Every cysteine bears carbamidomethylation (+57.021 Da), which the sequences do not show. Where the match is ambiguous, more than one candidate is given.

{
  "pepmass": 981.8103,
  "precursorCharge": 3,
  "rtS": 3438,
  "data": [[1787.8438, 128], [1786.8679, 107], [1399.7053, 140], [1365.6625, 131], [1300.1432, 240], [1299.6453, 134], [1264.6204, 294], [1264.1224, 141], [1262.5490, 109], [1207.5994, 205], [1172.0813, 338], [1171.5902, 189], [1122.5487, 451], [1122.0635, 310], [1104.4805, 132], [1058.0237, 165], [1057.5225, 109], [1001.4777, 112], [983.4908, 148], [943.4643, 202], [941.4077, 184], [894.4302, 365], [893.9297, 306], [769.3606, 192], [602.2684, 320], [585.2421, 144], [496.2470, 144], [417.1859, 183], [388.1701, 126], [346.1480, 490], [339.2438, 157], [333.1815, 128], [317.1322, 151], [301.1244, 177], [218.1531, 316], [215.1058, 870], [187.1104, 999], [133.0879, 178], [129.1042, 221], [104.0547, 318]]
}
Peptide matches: {"DVMANAVELDVPLKADSAYGDSWYDAK": 0.99}
Modified residues: none; Elemental formula: C130H195N31O45S; Monoisotopic mass: 2942.3644 Da; Backbone bonds with an ion: 14 of 26; Source protein: DNA polymerase I (polA, A0A1D2LXK9); Observed mass: 2942.409 Da
Peak identities: 104.05 [immonium M], 129.10 [y1-H2O], 187.11 [a2], 215.11 [b2], 218.15 [y2], 317.13 [internal MAN], 333.18 [y3], 339.24 [internal PLK], 346.15 [b3], 388.17 [internal MANA], 417.19 [b4], 496.25 [y4], 585.24 [b6-NH3], 602.27 [b6], 769.36 [y6], 893.93 [y16(2+)], 894.43 [y16(2+)+i], 941.41 [y8], 943.46 [b9], 1057.52 [y19(2+)], 1058.02 [y19(2+)+i], 1104.48 [y9], 1122.55 [b22-H2O(2+)], 1262.55 [y11], 1264.12 [y23(2+)], 1264.62 [y23(2+)+i], 1299.65 [y24(2+)], 1300.14 [y24(2+)+i], 1786.87 [y16]

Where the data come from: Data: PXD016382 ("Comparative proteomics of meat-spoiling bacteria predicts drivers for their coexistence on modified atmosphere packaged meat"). Recorded for this sample: material: bacterial cells; medium: meat simulation medium; time: exponential growth phase. The protein sample was treated with trypsin for digestion. For these measurements the instrument was Q Exactive HF-X and fragmentation was done by HCD.